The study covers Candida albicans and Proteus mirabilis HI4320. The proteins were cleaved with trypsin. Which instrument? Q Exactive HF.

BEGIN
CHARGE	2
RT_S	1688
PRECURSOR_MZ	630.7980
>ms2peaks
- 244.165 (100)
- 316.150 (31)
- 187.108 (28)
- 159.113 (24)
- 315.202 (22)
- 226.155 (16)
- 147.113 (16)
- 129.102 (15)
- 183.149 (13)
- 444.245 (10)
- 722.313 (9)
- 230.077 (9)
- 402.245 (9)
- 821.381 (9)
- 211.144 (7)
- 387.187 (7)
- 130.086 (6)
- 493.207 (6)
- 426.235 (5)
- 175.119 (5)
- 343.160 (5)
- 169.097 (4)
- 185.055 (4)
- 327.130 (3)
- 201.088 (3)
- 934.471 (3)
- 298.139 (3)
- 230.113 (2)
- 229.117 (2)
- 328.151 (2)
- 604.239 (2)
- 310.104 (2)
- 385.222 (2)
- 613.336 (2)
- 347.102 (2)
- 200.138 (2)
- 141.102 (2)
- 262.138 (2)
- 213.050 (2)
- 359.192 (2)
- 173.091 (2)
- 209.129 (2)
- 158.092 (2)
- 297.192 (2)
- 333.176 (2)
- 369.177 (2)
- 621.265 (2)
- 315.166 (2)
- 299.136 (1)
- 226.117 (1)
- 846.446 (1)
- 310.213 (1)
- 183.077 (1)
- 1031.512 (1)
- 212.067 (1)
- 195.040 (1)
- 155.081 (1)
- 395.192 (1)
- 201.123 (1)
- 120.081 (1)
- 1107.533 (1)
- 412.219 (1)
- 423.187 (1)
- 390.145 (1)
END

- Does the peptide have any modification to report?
  Yes. Reportable: carbamidomethylation on C8.

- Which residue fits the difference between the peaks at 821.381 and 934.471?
  A difference of 113.090 is observed; it matches leucine or isoleucine (L/I), residue mass 113.084.

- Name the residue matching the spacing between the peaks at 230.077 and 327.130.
  gap=97.053; residue=proline (P); residue mass=97.053

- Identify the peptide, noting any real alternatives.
  DNPLVTQC[+57.0215]ADK
Estimated probability: 0.99
Alternatives: none

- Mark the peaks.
  y1-H2O at 129.102 | y1-NH3 at 130.086 | y1 at 147.113 | b2-H2O at 212.067 | b2-NH3 at 213.050 | b2 at 230.077 | y2 at 262.138 | a3 at 299.136 | b3-NH3 at 310.104 | int PLV at 310.213 | y3-H2O at 315.166 | y3-NH3 at 316.150 | b3 at 327.130 | y3 at 333.176 | int C[+57.0215]AD at 347.102 | int TQC[+57.0215] at 390.145 | b4-NH3 at 423.187 | y4 at 493.207 | y5-NH3 at 604.239 | y5 at 621.265 | y6 at 722.313 | y7 at 821.381 | y8 at 934.471 | y9 at 1031.512

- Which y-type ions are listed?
  y1, y2, y3, y4, y5, y6, y7, y8 and y9.

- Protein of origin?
  O antigen biosynthesis protein (PMI3197, B4F153, Proteus mirabilis), residues 59 to 69.

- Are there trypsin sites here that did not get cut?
  Count: 0.